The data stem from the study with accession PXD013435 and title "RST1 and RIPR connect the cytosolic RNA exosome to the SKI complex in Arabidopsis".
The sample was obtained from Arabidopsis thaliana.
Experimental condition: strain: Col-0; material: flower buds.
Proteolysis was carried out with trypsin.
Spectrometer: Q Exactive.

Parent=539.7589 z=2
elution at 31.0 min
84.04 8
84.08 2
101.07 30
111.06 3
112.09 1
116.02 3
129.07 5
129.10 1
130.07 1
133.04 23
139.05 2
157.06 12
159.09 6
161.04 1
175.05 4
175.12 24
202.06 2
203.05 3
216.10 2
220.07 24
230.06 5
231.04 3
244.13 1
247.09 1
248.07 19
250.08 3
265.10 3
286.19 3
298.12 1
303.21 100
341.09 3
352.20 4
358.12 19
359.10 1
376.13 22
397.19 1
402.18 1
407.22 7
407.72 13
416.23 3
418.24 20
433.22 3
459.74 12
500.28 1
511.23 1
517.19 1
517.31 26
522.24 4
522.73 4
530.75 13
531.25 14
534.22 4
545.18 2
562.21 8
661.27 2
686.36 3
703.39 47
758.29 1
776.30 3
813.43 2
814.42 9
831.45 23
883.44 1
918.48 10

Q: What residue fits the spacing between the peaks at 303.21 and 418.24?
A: Subtraction gives 115.03, which matches the residue mass of aspartate (D) (115.03).

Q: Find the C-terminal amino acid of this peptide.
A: Residue: arginine (R).

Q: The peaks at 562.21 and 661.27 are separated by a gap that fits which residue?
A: The gap equals 99.06 and corresponds to valine (V), which has a residue mass of 99.07.

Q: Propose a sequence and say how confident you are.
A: C[Carbamidomethyl]SQWVDKR
Confidence in the match: 99%

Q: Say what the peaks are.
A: 175.12 [y1], 303.21 [y2], 418.24 [y3], 517.31 [y4], 703.39 [y5], 352.20 [y5++], 831.45 [y6], 416.23 [y6++], 918.48 [y7], 459.74 [y7++], 248.07 [b2], 376.13 [b3], 562.21 [b4], 661.27 [b5], 776.30 [b6], 286.19 [y2-NH3], 500.28 [y4-NH3], 686.36 [y5-NH3], 813.43 [y6-H2O], 814.42 [y6-NH3], 407.22 [y6-H2O++], 407.72 [y6-NH3++], 230.06 [b2-H2O], 358.12 [b3-H2O], 359.10 [b3-NH3], 545.18 [b4-NH3], 758.29 [b6-H2O], 133.04 [a1], 220.07 [a2], 534.22 [a4], 530.75 [p-H2O++], 531.25 [p-NH3++], 216.10 [SQ internal], 244.13 [DK internal], 402.18 [SQW internal], 84.04 [Imm-Q-NH3], 84.08 [Imm-K-NH3], 101.07 [Imm-Q], 112.09 [Imm-R-NH3], 159.09 [Imm-W]

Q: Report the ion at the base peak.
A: m/z 303.21: y2, the last 2 residues (KR), charge 1+.

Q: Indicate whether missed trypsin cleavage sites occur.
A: 1 found, after K7.

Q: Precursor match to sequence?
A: Using the theoretical m/z of 539.7586, one obtains an error of +0.6 ppm.

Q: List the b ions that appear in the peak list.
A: b2, b3, b4, b5 and b6.